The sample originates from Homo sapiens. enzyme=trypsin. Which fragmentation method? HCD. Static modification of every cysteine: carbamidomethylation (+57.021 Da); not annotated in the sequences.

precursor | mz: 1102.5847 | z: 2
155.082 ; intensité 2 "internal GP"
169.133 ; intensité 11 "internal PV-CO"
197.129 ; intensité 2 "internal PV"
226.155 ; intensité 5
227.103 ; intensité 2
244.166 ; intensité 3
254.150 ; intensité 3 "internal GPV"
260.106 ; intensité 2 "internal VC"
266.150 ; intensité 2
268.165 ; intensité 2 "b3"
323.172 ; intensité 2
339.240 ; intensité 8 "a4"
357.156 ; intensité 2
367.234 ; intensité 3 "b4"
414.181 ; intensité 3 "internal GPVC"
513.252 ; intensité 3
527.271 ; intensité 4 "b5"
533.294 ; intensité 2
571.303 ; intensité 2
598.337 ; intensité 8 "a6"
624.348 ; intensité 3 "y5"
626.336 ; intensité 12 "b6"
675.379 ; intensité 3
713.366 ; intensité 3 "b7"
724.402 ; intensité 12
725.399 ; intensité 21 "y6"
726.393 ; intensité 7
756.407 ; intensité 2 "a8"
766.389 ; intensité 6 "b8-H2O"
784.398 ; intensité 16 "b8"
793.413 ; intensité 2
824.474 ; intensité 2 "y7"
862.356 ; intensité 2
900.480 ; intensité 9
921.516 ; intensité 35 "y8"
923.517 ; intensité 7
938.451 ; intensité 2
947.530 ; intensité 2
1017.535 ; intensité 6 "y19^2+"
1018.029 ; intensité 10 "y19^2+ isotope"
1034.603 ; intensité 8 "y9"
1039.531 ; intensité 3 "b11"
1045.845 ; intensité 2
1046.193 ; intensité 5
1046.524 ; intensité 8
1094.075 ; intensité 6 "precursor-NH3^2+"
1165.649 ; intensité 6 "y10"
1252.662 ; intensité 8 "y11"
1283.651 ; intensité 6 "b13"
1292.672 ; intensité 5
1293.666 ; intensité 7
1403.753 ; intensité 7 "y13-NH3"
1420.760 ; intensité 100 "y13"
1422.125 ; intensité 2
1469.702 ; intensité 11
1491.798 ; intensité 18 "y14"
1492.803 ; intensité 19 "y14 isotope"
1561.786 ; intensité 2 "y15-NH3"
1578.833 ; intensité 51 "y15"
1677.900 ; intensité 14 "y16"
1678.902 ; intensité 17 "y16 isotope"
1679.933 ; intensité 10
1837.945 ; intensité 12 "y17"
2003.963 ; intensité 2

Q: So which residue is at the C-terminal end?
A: K, lysine.

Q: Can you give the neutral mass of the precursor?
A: Mass (neutral) 2203.155 Da, computed as (m/z − 1.00728) × 2.

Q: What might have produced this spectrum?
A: LGPVCVSAPASMLPVTSSRFK (confidence 99%)

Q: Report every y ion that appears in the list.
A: y5, y6, y7, y8, y9, y10, y11, y13, y14, y15, y16, y17 and y19.

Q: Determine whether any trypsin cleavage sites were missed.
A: Number missed: 1, directly after R19.

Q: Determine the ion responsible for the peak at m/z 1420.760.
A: Identity of m/z 1420.760: y13 - the last 13 residues (PASMLPVTSSRFK), charge 1+.